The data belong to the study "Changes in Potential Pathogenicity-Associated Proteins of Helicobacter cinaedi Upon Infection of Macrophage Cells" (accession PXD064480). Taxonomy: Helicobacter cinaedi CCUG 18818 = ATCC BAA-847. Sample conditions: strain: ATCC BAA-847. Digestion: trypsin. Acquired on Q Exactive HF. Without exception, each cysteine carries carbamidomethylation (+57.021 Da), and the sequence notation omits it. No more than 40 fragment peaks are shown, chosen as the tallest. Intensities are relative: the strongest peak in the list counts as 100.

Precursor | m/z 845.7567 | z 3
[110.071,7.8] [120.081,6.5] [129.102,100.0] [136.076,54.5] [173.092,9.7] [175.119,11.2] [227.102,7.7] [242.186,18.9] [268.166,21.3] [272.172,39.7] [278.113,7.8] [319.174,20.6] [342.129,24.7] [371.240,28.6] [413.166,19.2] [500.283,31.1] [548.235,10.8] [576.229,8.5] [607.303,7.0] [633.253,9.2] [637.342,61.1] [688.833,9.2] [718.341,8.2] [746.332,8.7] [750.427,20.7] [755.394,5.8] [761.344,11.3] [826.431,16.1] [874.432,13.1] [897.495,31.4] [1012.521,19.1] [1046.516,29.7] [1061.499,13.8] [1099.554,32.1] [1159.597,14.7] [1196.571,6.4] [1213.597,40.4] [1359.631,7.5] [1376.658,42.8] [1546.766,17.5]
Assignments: 637.342 = y_5; 136.076 = imm Y; 1376.658 = y_11; 1213.597 = y_10; 272.172 = y_2; 1099.554 = y_9; 897.495 = y_7; 500.283 = y_4; 1046.516 = b_10; 371.240 = y_3; 342.129 = PED internal; 268.166 = b_3-H2O; 750.427 = y_6; 319.174 = y_5++; 413.166 = PEDA internal; 1012.521 = y_8; 242.186 = IK internal; 1546.766 = y_13; 826.431 = b_8; 1159.597 = b_11; 1061.499 = y_18++; 175.119 = y_1; 173.092 = b_2; 633.253 = PEDAYG internal; 688.833 = y_11++; 576.229 = PEDAY internal; 278.113 = YN internal; 110.071 = imm H; 227.102 = PE internal; 1359.631 = y_11-NH3; 607.303 = y_10++; 120.081 = imm F; 1196.571 = y_10-NH3; 755.394 = b_7
Candidates, best first:
  ATIKPEDAYGIYNSDFIHEVPR: 0.99
Chemical formula: C115H171N29O36 | Calculated monoisotopic mass: 2534.2442 Da | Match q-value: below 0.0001 | Protein: Peptidyl-prolyl cis-trans isomerase (slyD, A0AAI8MMQ7) | Protein positions: 60-81 | Organism: Helicobacter cinaedi | Residues the ladder does not order: A1-T2, I3-K4, P5-D7